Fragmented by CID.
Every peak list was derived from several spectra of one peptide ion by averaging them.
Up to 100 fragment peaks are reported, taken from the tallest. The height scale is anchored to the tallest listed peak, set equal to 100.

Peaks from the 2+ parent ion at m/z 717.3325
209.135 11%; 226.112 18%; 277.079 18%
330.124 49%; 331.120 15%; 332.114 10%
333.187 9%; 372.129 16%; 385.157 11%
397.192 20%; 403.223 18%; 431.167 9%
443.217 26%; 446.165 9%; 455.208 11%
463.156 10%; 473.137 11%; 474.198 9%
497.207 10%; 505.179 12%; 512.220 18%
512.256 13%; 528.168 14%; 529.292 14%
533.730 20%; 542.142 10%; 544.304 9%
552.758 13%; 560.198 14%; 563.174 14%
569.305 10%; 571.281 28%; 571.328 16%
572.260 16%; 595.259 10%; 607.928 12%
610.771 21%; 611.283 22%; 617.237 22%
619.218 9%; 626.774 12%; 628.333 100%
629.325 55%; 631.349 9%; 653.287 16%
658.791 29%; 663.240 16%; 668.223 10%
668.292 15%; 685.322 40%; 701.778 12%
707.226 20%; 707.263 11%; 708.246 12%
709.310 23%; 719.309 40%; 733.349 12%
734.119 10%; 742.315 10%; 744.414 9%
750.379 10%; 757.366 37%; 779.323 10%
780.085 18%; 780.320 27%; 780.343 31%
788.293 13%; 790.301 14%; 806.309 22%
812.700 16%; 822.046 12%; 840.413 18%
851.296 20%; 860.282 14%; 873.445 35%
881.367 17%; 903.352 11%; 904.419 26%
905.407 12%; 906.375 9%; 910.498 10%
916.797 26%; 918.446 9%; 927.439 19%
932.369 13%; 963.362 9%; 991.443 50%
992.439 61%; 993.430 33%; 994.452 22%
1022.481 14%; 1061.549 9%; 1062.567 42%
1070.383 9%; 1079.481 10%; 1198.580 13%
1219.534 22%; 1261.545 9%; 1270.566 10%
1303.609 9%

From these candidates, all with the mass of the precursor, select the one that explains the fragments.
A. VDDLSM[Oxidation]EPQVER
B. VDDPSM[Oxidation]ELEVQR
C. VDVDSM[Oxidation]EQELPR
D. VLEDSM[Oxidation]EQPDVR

Answer: A

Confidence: 0.99
Fragment assignments: b3 (330.124) | y3 (403.223) | internal-DDLS (431.167) | b4 (443.217) | b5-H2O (512.220) | y9^2 (552.758) | y5-NH3 (611.283) | y5 (628.333) | y11-H2O^2 (658.791) | precursor-CH4SO^2 (685.322) | b7-CH4SO (742.315) | y6 (757.366) | b7-H2O (788.293) | b7 (806.309) | y7-CH4SO (840.413) | b8 (903.352) | y7 (904.419) | y7 iso1 (905.407) | y8-CH4SO (927.439) | y8 (991.443) | y8 iso1 (992.439) | y8 iso2 (993.430) | y10 (1219.534) | y11-CH4SO (1270.566)